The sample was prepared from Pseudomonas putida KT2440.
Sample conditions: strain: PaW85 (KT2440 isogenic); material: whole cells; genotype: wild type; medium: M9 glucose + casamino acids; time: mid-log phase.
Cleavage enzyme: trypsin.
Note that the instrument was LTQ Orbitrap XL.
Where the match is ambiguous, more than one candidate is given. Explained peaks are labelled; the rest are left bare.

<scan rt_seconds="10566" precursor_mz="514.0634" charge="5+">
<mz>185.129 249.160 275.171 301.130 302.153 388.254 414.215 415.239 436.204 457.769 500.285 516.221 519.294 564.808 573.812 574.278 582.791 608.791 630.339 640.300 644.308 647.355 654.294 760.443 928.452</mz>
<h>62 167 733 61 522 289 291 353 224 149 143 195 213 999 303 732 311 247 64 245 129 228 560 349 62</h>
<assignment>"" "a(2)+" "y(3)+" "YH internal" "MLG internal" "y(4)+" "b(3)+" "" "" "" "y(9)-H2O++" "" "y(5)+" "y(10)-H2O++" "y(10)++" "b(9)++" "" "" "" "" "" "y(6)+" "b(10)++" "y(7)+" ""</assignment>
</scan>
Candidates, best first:
  IYHIDRGYEC[Carbamidomethyl]IEEKLQMLGAK [0.90]
PTMs: carbamidomethylation on C10
Molecular formula: C113H180N30O34S2
Mass error: +3.4 ppm
Intensity explained: 73%
Backbone bonds with an ion: 9 of 20
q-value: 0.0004
Protein match: UDP-N-acetylglucosamine 1-carboxyvinyltransferase (murA, Q88P88)
Residues: 395-415
Taxon: Pseudomonas putida
Precursor neutral mass: 2565.281 Da
Residues whose order the peaks leave open: I1-H3, I4-E9, E12-K14, G19-K21